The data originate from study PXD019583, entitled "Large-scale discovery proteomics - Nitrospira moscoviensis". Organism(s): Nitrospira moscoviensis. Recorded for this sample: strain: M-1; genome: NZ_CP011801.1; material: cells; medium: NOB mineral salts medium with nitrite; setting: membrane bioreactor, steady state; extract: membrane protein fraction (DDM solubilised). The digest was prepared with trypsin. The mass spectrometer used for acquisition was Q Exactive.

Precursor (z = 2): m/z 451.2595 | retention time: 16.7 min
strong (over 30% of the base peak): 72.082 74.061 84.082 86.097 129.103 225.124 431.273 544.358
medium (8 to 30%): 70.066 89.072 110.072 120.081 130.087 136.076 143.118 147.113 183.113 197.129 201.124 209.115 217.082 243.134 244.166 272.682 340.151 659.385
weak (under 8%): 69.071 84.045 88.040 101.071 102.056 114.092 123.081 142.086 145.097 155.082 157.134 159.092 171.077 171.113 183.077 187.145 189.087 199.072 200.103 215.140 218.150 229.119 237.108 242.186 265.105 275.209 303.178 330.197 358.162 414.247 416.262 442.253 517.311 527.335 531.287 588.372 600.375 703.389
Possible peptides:
  (+27.99)-LTDLGRAK [0.90]
Mods: formylation on the N-terminus
Calculated mass: 900.5029 Da
Explained intensity: 67%
Bonds covered: 6 of 7
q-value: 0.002
Protein match: Chaperonin GroEL (groEL, A0A0K2G9S5)
Protein's organism: Nitrospira moscoviensis
Measured neutral mass: 900.504 Da
Peak identities: 147.11 y1+ | 218.15 y2+ | 431.27 y4+ | 544.36 y5+ | 272.68 y5++ | 659.39 y6+ | 330.20 y6++ | 142.09 b1+ | 243.13 b2+ | 358.16 b3+ | 129.10 y1-H2O+ | 130.09 y1-NH3+ | 201.12 y2-NH3+ | 414.25 y4-NH3+ | 527.34 y5-NH3+ | 225.12 b2-H2O+ | 340.15 b3-H2O+ | 114.09 a1+ | 215.14 a2+ | 442.25 precursor-H2O++ | 143.12 internal LG-CO | 171.11 internal LG | 189.09 internal TD-CO | 199.07 internal TD-H2O | 217.08 internal TD | 229.12 internal DL | 74.06 imm T | 84.08 imm K-NH3 | 86.10 imm L/I | 88.04 imm D